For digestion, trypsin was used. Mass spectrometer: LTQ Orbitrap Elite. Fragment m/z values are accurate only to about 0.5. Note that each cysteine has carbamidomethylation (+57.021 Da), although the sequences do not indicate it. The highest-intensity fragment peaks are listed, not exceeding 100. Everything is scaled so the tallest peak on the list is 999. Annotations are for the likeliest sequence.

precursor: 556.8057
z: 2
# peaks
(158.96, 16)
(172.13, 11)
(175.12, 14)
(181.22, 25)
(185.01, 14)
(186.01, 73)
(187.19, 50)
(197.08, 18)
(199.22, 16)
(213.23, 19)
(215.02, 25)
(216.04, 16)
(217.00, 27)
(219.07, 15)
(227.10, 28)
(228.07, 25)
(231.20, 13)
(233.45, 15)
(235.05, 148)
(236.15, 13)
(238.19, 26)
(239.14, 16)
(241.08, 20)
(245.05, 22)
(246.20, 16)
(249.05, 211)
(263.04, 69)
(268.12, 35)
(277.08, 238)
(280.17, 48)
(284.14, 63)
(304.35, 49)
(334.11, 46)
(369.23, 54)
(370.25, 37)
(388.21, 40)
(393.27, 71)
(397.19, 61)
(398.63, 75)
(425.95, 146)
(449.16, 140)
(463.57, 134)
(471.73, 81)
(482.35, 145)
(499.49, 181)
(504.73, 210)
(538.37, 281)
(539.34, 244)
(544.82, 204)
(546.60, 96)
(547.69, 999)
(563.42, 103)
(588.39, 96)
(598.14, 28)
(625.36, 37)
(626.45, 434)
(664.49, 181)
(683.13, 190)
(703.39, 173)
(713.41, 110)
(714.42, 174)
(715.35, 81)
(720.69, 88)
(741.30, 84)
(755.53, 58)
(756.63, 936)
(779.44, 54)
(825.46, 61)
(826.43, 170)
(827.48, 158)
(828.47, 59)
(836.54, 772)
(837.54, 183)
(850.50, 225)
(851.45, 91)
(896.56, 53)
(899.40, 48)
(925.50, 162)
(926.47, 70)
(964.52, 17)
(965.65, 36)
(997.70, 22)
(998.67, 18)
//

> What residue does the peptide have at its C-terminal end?
R, that is, arginine.

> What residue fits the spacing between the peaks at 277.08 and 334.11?
The peaks are 57.03 apart, matching glycine (G) with residue mass 57.02.

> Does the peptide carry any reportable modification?
Yes, as follows: a heavy SILAC label on R10.

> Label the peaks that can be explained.
| m/z | ion |
|---|---|
| 181.22 | y1+ |
| 280.17 | y2+ |
| 393.27 | y3+ |
| 563.42 | y5+ |
| 664.49 | y6+ |
| 779.44 | y7+ |
| 836.54 | y8+ |
| 965.65 | y9+ |
| 277.08 | b2+ |
| 334.11 | b3+ |
| 449.16 | b4+ |
| 249.05 | a2+ |
| 547.69 | p-H2O++ |
| 837.54 | y8+ iso1 |

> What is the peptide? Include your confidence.
- FEGDTGLIVR(+6) - firm, 99%